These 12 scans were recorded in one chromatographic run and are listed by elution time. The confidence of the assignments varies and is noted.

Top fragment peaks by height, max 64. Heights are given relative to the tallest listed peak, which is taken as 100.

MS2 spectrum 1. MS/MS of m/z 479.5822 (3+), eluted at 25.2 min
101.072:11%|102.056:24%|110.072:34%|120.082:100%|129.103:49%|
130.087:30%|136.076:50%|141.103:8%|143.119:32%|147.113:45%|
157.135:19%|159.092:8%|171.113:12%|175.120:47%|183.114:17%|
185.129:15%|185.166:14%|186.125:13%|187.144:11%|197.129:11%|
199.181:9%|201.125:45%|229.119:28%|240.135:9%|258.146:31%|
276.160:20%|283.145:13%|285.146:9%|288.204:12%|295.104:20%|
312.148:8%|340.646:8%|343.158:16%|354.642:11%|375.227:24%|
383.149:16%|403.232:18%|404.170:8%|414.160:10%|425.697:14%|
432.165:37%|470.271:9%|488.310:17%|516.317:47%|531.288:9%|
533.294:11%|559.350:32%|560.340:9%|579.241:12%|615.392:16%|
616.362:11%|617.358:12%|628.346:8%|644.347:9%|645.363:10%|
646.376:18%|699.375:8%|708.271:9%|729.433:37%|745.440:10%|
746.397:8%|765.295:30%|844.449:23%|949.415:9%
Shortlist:
1) (fo)-EHHFEGIALVEK | 85%
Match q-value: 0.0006 | Observed mass: 1435.725 Da
Fragment assignments: 147.113 y1; 276.160 y2; 375.227 y3; 488.310 y4; 559.350 y5; 295.104 b2; 432.165 b3; 579.241 b4; 708.271 b5; 354.642 b5(2+); 765.295 b6; 383.149 b6(2+); 949.415 b8; 129.103 y1-H2O; 130.087 y1-NH3; 258.146 y2-H2O; 414.160 b3-H2O; 404.170 a3; 102.056 E immonium; 110.072 H immonium; 120.082 F immonium

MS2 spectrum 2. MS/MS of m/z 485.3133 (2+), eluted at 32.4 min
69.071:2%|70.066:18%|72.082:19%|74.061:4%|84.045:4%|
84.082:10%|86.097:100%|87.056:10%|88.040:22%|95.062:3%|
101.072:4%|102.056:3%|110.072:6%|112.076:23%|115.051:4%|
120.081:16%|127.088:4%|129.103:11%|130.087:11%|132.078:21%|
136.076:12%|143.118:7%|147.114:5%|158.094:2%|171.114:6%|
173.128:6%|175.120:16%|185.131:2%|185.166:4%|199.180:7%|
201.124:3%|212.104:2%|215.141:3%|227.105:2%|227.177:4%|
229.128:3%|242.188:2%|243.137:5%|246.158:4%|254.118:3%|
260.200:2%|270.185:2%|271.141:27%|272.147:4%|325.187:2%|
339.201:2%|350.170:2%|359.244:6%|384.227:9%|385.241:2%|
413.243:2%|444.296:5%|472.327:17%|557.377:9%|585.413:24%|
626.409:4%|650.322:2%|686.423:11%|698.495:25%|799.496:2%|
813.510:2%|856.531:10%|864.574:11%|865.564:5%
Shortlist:
1) IGIEIIK(fo)R | 75%
Observed mass: 968.612 Da
Fragment assignments: 175.120 y1; 444.296 y3; 557.377 y4; 686.423 y5; 856.531 y7; 171.114 b2; 413.243 b4; 158.094 y1-NH3; 143.118 a2; 84.045 E-H2O immonium; 86.097 L/I immonium; 102.056 E immonium

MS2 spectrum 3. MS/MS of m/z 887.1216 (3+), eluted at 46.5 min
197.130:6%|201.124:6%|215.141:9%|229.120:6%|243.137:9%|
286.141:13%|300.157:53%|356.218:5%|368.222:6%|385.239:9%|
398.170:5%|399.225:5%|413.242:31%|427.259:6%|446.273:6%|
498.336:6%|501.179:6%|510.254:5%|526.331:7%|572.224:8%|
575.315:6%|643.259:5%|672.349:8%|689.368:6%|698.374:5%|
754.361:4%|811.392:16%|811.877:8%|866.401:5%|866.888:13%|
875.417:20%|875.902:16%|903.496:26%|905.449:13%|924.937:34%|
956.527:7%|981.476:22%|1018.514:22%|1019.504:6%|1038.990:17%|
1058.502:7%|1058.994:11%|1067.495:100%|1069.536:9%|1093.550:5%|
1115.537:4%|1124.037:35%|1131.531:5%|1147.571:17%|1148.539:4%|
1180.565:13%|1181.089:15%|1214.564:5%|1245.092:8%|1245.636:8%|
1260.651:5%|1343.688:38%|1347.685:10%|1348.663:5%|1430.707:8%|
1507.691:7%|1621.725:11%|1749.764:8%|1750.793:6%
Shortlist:
1) AVELLGDIVQNC(cam)SLEDSQIEK(me)ER | 65%
2) AVELLGDIVQNC(cam)SLEDSQIEKE(me)R | 25%
The site of the modification is ambiguous.
Observed mass: 2658.343 Da
Fragment assignments (first sequence): 446.273 y3; 575.315 y4; 903.496 y7; 1018.514 y8; 1147.571 y9; 1260.651 y10; 1347.685 y11; 1507.691 y12; 754.361 y12(2+); 1621.725 y13; 811.392 y13(2+); 875.417 y14(2+); 924.937 y15(2+); 981.476 y16(2+); 1038.990 y17(2+); 1067.495 y18(2+); 1124.037 y19(2+); 1245.092 y21(2+); 300.157 b3; 413.242 b4; 526.331 b5; 698.374 b7; 866.401 y14-H2O(2+); 866.888 y14-NH3(2+); 1058.502 y18-H2O(2+); 1058.994 y18-NH3(2+); 1115.537 y19-NH3(2+); 201.124 SL internal; 229.120 VE internal; 286.141 LGD internal; 356.218 ELL internal; 399.225 LLGD internal

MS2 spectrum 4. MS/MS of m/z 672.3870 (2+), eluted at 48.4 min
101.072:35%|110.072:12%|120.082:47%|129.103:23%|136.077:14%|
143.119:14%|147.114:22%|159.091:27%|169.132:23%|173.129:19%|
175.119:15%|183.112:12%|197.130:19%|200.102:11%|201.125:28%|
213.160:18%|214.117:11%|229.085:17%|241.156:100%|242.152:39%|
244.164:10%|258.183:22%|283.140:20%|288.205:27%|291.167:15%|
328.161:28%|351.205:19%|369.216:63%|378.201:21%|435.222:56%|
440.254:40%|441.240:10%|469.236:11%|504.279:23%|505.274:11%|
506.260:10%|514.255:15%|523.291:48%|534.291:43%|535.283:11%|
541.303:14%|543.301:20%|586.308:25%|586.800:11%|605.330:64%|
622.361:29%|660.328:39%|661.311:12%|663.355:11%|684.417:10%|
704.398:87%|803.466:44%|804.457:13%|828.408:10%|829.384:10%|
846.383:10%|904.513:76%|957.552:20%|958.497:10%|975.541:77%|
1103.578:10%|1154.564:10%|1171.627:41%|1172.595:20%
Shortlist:
1) (fo)-VLQATVVAVGSGSK | 85%
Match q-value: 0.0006 | Observed mass: 1342.759 Da
Fragment assignments: 147.114 y1; 291.167 y3; 378.201 y4; 435.222 y5; 534.291 y6; 605.330 y7; 704.398 y8; 803.466 y9; 904.513 y10; 241.156 b2; 369.216 b3; 440.254 b4; 541.303 b5; 129.103 y1-H2O; 957.552 y11-H2O; 543.301 y12-H2O(2+); 351.205 b3-H2O; 523.291 b5-H2O; 622.361 b6-H2O; 213.160 a2; 173.129 TV-CO internal; 200.102 QA internal; 201.125 TV internal; 242.152 LQ internal; 101.072 Q immonium

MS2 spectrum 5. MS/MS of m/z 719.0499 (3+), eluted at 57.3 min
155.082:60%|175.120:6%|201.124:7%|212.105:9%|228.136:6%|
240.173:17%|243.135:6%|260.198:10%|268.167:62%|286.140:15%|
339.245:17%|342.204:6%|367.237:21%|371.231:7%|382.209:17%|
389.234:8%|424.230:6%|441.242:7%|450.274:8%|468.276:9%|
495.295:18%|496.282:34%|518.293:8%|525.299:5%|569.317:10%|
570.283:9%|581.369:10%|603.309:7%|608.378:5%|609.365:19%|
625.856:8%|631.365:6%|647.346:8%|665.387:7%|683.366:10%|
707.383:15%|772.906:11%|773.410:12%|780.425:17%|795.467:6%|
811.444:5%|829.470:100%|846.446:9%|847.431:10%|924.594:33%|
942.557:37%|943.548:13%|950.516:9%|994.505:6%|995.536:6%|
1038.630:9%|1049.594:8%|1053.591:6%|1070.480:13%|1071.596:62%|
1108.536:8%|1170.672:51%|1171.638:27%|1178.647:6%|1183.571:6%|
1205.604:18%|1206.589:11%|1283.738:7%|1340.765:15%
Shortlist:
1) (cam)-PGGLLLGDVAPNFEANTTVGR | 60%
Observed mass: 2154.128 Da
Fragment assignments: 175.120 y1; 647.346 y6; 847.431 y8; 994.505 y9; 1108.536 y10; 1205.604 y11; 603.309 y11(2+); 155.082 b1; 212.105 b2; 382.209 b4; 495.295 b5; 608.378 b6; 665.387 b7; 780.425 b8; 950.516 b10; 228.136 GGL internal; 268.167 VAP internal; 286.140 LGD internal

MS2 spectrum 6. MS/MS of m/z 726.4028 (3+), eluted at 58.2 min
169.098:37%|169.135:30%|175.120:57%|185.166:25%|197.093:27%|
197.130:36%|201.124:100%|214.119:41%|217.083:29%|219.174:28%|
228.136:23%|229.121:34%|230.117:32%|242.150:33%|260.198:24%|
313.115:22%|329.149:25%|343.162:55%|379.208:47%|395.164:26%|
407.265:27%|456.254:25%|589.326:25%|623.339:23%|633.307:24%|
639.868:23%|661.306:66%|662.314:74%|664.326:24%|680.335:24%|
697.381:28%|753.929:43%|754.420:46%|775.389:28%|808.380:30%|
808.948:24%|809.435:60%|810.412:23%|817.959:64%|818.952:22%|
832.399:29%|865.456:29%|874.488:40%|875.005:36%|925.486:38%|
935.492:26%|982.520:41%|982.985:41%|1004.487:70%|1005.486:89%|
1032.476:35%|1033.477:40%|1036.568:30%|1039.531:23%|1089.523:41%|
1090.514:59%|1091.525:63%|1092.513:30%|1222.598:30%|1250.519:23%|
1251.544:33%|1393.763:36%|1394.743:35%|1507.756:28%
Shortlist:
1) VNDTIQIDLETGK(me)ITDFIK | 60%
2) VNDTIQIDLE(me)TGKITDFIK | 25%
The site of the modification is ambiguous.
Observed mass: 2176.187 Da
Fragment assignments (first sequence): 260.198 y2; 407.265 y3; 623.339 y5; 639.868 y11(2+); 1393.763 y12; 697.381 y12(2+); 753.929 y13(2+); 817.959 y14(2+); 874.488 y15(2+); 982.520 y17(2+); 214.119 b2; 329.149 b3; 808.948 y14-H2O(2+); 809.435 y14-NH3(2+); 197.093 b2-NH3

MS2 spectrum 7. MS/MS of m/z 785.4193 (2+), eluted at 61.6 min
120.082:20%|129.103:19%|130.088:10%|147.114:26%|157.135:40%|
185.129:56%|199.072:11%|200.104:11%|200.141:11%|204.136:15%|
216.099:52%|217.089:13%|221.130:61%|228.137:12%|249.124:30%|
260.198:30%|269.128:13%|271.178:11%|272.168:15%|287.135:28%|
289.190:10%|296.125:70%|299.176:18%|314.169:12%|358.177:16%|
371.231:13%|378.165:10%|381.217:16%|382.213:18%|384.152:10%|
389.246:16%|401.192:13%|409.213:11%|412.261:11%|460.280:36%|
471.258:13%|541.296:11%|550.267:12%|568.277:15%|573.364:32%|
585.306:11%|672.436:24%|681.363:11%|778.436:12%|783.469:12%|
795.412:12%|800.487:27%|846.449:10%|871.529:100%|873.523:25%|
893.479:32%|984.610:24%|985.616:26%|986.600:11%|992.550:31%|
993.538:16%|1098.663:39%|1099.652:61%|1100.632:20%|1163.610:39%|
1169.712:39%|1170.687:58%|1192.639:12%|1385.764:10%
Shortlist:
1) TFESLVDFSK(fo)ALGK | 90%
Observed mass: 1568.824 Da
Fragment assignments: 147.114 y1; 204.136 y2; 778.436 y7; 893.479 y8; 992.550 y9; 1192.639 y11; 249.124 b2; 378.165 b3; 129.103 y1-H2O; 130.088 y1-NH3; 371.231 y4-NH3; 381.217 y7-NH3(2+); 221.130 a2; 120.082 F immonium

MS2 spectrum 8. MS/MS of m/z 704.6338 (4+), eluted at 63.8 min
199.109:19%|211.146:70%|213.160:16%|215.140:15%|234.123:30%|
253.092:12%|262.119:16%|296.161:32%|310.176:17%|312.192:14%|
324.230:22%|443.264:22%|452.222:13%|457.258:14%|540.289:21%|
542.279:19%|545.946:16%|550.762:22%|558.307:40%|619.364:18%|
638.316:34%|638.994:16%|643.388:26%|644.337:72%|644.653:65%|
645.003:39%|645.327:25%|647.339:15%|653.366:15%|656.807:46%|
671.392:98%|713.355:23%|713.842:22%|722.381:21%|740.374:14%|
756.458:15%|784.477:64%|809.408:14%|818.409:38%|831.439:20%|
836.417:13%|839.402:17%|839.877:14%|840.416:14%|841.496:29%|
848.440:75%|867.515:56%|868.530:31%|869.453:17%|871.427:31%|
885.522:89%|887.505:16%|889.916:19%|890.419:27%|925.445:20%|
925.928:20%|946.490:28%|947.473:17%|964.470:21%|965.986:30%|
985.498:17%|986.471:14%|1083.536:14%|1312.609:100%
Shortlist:
1) K(me)AGWTIITPPTPIIPDDHPLWMSSK | 85%
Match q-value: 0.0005 | Observed mass: 2814.506 Da
Fragment assignments: 452.222 y4; 848.440 y7; 985.498 y8; 550.762 y9(2+); 1312.609 y11; 656.807 y11(2+); 713.355 y12(2+); 818.409 y14(2+); 545.946 y14(3+); 965.986 y17(2+); 644.337 y17(3+); 457.258 b4; 558.307 b5; 671.392 b6; 784.477 b7; 885.522 b8; 443.264 b8(2+); 809.408 y14-H2O(2+); 540.289 b5-H2O; 867.515 b8-H2O; 199.109 TP internal; 211.146 PI internal; 215.140 TI internal; 296.161 TPP internal; 312.192 ITP internal; 324.230 PII internal

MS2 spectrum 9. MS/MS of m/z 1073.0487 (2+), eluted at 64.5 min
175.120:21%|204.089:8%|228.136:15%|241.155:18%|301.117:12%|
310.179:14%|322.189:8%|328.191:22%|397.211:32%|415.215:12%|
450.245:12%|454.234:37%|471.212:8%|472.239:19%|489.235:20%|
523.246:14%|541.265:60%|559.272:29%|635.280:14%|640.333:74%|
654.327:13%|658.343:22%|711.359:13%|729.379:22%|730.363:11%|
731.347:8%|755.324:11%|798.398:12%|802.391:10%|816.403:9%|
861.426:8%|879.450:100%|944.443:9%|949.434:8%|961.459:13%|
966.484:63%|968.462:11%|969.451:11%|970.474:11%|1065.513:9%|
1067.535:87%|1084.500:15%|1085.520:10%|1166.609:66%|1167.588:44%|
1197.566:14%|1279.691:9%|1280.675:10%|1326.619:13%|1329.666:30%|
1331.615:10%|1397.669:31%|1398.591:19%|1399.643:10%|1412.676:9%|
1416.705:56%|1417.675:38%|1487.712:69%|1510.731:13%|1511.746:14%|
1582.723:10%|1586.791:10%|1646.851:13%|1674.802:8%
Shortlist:
1) (fo)-VISSGSVASYVTSPQGFQFR | 90%
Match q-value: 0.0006 | Observed mass: 2144.083 Da
Fragment assignments: 175.120 y1; 322.189 y2; 450.245 y3; 654.327 y5; 879.450 y7; 966.484 y8; 1067.535 y9; 1166.609 y10; 1329.666 y11; 1416.705 y12; 1487.712 y13; 1586.791 y14; 241.155 b2; 328.191 b3; 415.215 b4; 472.239 b5; 559.272 b6; 658.343 b7; 729.379 b8; 816.403 b9; 949.434 y8-NH3; 1399.643 y12-NH3; 944.443 y18-NH3(2+); 310.179 b3-H2O; 397.211 b4-H2O; 454.234 b5-H2O; 541.265 b6-H2O; 640.333 b7-H2O; 711.359 b8-H2O; 798.398 b9-H2O; 961.459 b10-H2O

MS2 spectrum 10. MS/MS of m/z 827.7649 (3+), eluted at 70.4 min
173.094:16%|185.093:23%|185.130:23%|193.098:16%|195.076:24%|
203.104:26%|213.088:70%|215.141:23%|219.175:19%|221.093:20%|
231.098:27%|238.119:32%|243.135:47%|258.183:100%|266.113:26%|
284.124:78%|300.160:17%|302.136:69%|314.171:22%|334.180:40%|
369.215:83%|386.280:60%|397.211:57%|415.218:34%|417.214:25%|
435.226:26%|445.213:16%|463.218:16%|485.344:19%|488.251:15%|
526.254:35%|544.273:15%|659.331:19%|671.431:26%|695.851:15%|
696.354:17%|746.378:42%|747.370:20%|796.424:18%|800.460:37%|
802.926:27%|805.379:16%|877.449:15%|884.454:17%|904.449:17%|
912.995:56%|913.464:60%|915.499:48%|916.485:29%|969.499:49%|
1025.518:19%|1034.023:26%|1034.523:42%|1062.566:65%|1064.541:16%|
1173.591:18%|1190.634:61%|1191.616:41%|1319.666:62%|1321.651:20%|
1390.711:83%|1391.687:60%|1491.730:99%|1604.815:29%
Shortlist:
1) ETAIELGYLTAEQFDEWVKPK(me) | 65%
2) ETAIELGYLTAEQFDEWVK(me)PK | 10%
The site of the modification is ambiguous.
Observed mass: 2480.273 Da
Fragment assignments (first sequence): 258.183 y2; 386.280 y3; 485.344 y4; 671.431 y5; 800.460 y6; 915.499 y7; 1062.566 y8; 1190.634 y9; 1319.666 y10; 1390.711 y11; 695.851 y11(2+); 1491.730 y12; 746.378 y12(2+); 1604.815 y13; 802.926 y13(2+); 884.454 y14(2+); 969.499 y16(2+); 1034.023 y17(2+); 231.098 b2; 302.136 b3; 415.218 b4; 185.130 y3-NH3(2+); 1173.591 y9-NH3; 904.449 y15-NH3(2+); 1025.518 y17-NH3(2+); 213.088 b2-H2O; 284.124 b3-H2O; 397.211 b4-H2O; 526.254 b5-H2O; 696.354 b7-H2O; 203.104 a2; 173.094 TA internal; 193.098 GY-CO internal; 215.141 LT internal; 221.093 GY internal; 243.135 IE internal; 314.171 AIE internal; 435.226 GYLT internal; 463.218 ELGY internal; 1034.523 y17(2+) M+1

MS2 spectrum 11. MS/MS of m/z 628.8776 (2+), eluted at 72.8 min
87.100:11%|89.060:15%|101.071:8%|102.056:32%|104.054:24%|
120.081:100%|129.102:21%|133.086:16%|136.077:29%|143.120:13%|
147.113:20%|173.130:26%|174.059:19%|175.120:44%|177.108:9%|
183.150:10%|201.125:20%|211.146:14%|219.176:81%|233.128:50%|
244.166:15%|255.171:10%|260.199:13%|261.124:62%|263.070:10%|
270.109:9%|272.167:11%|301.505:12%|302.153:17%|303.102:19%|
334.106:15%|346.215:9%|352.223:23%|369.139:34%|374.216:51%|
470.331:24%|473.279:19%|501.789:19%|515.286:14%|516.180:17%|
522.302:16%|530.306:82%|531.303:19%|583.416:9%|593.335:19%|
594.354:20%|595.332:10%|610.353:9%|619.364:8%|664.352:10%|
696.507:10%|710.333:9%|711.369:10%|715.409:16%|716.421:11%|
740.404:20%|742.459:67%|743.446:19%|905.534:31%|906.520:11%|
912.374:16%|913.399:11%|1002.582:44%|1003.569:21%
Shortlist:
1) (fo)-LLPYIVGVAQR | 90%
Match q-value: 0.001 | Observed mass: 1255.741 Da
Fragment assignments: 175.120 y1; 374.216 y3; 473.279 y4; 530.306 y5; 742.459 y7; 905.534 y8; 1002.582 y9; 501.789 y9(2+); 255.171 b2; 352.223 b3; 515.286 b4; 610.353 b5-H2O; 101.071 Q immonium; 136.077 Y immonium

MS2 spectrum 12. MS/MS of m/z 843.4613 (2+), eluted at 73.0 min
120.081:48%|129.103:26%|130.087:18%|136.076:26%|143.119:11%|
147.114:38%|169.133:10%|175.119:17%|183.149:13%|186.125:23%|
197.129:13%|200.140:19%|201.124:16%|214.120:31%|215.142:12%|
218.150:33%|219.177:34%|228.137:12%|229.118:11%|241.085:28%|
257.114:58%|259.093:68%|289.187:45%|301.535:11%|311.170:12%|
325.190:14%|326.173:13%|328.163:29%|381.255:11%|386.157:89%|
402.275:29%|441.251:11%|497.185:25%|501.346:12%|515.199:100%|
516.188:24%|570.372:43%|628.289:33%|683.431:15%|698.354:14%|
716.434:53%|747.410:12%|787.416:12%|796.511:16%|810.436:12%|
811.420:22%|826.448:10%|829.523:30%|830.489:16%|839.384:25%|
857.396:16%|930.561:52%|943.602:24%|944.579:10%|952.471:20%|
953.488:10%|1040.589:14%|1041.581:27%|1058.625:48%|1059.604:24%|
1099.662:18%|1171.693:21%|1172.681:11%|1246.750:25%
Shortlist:
1) (fo)-VEEEIQTLSQVLAAK | 85%
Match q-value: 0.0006 | Observed mass: 1684.908 Da
Fragment assignments: 147.114 y1; 218.150 y2; 289.187 y3; 402.275 y4; 501.346 y5; 716.434 y7; 829.523 y8; 930.561 y9; 1058.625 y10; 1171.693 y11; 257.114 b2; 386.157 b3; 515.199 b4; 628.289 b5; 857.396 b7; 129.103 y1-H2O; 130.087 y1-NH3; 200.140 y2-H2O; 201.124 y2-NH3; 1041.581 y10-NH3; 497.185 b4-H2O; 839.384 b7-H2O; 952.471 b8-H2O; 229.118 a2; 197.129 TL-H2O internal; 215.142 TL internal; 228.137 QV internal; 241.085 EE-H2O internal; 259.093 EE internal

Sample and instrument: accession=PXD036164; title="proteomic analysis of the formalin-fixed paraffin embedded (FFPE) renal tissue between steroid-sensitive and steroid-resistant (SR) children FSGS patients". Sample from Homo sapiens. Experimental condition: material: kidney biopsy, formalin-fixed paraffin-embedded; clinical group: focal segmental glomerulosclerosis (children). For digestion, trypsin was used. Measured on Q Exactive HF (HCD).